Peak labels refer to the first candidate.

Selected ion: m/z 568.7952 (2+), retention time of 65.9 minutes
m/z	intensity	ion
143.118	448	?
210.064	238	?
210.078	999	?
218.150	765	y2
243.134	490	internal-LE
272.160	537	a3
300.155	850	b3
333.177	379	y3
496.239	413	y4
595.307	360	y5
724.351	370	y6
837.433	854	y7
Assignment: (+42.01)-SGILEVYDAK
Assignment confidence: very high
Error: -0.2 ppm
Backbone bonds with an ion: 6 of 9
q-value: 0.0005
Source protein: Probable very-long-chain enoyl-CoA reductase art-1 (art-1, Q9N5Y2)
Neutral mass: 1135.576 Da

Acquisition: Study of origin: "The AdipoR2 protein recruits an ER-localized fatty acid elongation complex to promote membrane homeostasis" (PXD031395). The study's record names Caenorhabditis elegans and Homo sapiens. Sample details: material: whole worms; genotype: HA::PAQR-2 (endogenous tag); extract: anti-HA immunoprecipitate; method: Q Exactive HF, HCD. Proteolysis was carried out with trypsin. Fragmentation | HCD.